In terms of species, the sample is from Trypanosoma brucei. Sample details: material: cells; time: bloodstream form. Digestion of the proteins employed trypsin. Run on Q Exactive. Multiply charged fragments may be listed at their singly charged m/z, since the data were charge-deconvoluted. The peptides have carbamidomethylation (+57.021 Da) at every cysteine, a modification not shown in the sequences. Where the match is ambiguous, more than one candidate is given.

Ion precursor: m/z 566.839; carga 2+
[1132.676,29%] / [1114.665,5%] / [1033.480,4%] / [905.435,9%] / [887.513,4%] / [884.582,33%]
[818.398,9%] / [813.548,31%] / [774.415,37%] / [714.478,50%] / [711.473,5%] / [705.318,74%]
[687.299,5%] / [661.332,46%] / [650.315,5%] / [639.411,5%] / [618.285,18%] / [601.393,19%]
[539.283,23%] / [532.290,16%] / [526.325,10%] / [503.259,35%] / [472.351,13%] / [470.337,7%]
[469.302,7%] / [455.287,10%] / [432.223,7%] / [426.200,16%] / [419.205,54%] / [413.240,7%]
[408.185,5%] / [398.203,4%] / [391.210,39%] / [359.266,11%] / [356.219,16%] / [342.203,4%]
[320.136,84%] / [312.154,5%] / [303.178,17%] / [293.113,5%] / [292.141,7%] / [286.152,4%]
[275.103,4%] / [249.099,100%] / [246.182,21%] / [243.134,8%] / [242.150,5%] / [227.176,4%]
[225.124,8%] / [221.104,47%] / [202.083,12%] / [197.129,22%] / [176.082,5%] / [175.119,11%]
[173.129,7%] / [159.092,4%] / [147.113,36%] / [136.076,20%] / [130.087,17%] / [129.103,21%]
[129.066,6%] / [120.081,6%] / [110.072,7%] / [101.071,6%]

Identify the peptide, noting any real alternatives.
(pyro)-QHAVIELLVK (prob. 99%)

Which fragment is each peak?
101.07 -> immonium Q, 110.07 -> immonium H, 129.10 -> y1-H2O, 130.09 -> y1-NH3, 147.11 -> y1, 221.10 -> a2, 225.12 -> int IE-H2O, 227.18 -> int LL, 243.13 -> int IE, 246.18 -> y2, 249.10 -> b2, 292.14 -> a3, 320.14 -> b3, 342.20 -> int VIE, 356.22 -> int IEL, 359.27 -> y3, 391.21 -> a4, 413.24 -> int AVIE, 419.21 -> b4, 455.29 -> int VIEL, 469.30 -> int IELL, 472.35 -> y4, 532.29 -> b5, 601.39 -> y5, 661.33 -> b6, 714.48 -> y6, 774.42 -> b7, 813.55 -> y7, 884.58 -> y8, 1132.68 -> parent

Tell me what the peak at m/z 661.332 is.
The annotation at m/z 661.332 is b6, which stands for the first 6 residues (QHAVIE), charge 1+.

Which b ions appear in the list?
b2, b3, b4, b5, b6 and b7.